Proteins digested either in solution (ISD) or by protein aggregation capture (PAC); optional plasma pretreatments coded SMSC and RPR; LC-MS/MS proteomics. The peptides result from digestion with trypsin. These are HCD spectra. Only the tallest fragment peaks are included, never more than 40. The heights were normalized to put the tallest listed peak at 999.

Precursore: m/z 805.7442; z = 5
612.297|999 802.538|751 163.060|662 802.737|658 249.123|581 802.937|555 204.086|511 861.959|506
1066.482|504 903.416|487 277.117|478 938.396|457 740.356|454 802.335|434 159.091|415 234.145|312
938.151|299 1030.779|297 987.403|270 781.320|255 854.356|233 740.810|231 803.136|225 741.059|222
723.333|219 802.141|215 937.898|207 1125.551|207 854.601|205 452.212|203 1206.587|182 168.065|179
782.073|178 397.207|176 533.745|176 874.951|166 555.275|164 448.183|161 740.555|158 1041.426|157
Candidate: FEGNC[+57.0215]AEQDGSGWWM[+15.9949]NKC[+57.0215]HAGHLNGVYYQGGTYSK
Certainty: highly likely
Lower-ranked matches: none close
PTMs: carbamidomethylation on C5, oxidation on M15 and carbamidomethylation on C18 | Formula: C174H242N50O56S3 | Precursor error: +1.4 ppm | Explained intensity: 59% | Cleavages seen: 9 of 34 | Neutral mass: 4023.685 Da
Peak identities: 159.091 [immonium W]; 234.145 [y2]; 249.123 [a2]; 277.117 [b2]; 397.207 [y3]; 448.183 [b4]; 452.212 [y8 2+]; 533.745 [y9 2+]; 555.275 [y5]; 612.297 [y6]; 723.333 [y7-NH3]; 740.356 [y7]; 802.141 [precursor-H2O 5+]; 802.335 [precursor-NH3 5+]; 802.538 [precursor-NH3 5+ isotope]; 802.737 [precursor-NH3 5+ 2nd isotope]; 802.937 [precursor-NH3 5+ 3rd isotope]; 903.416 [y8]; 1041.426 [b27 3+]; 1066.482 [y9]